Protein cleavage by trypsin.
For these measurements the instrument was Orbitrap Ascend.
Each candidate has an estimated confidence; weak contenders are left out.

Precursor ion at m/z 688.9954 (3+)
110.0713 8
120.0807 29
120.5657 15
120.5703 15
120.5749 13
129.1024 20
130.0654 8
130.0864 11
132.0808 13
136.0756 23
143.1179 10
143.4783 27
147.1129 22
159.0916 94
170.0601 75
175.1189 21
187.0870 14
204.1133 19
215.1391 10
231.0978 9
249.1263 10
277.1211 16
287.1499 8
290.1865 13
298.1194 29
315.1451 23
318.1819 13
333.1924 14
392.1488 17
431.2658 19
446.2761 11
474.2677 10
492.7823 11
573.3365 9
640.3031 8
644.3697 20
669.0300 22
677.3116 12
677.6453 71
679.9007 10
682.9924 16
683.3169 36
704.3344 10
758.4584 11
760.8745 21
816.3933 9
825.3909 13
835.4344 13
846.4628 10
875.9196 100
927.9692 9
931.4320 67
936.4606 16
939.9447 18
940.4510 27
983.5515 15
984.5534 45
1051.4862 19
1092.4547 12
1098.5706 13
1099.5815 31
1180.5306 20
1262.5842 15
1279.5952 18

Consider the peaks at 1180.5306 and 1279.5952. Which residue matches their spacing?
It works out to 99.0646, which fits valine (V) (residue mass 99.0684).

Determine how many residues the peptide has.
It contains 16 residues.

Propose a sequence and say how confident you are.
WQTELQVEDSC[+57.0215]KDLWK
ID confidence: firm

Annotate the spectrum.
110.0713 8 none
120.0807 29 none
120.5657 15 none
120.5703 15 none
120.5749 13 none
129.1024 20 y1-H2O
130.0654 8 none
130.0864 11 y1-NH3
132.0808 13 none
136.0756 23 none
143.1179 10 none
143.4783 27 none
147.1129 22 y1
159.0916 94 immonium W
170.0601 75 none
175.1189 21 none
187.0870 14 none
204.1133 19 none
215.1391 10 none
231.0978 9 internal TE
249.1263 10 none
277.1211 16 none
287.1499 8 a2
290.1865 13 none
298.1194 29 b2-NH3
315.1451 23 b2
318.1819 13 none
333.1924 14 y2
392.1488 17 none
431.2658 19 none
446.2761 11 y3
474.2677 10 none
492.7823 11 none
573.3365 9 none
640.3031 8 y10 2+
644.3697 20 none
669.0300 22 none
677.3116 12 none
677.6453 71 none
679.9007 10 none
682.9924 16 precursor-H2O 3+
683.3169 36 precursor-NH3 3+
704.3344 10 y11 2+
758.4584 11 none
760.8745 21 y12 2+
816.3933 9 y13-H2O 2+
825.3909 13 y13 2+
835.4344 13 none
846.4628 10 none
875.9196 100 y14 2+
927.9692 9 none
931.4320 67 y15-NH3 2+
936.4606 16 y7
939.9447 18 y15 2+
940.4510 27 y15 2+ isotope
983.5515 15 none
984.5534 45 none
1051.4862 19 y8
1092.4547 12 none
1098.5706 13 none
1099.5815 31 none
1180.5306 20 y9
1262.5842 15 none
1279.5952 18 y10

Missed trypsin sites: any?
1 missed: after K12.

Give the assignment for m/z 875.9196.
The peak at m/z 875.9196 comes from y14 2+, that is, the last 14 residues (TELQVEDSCKDLWK), charge 2+.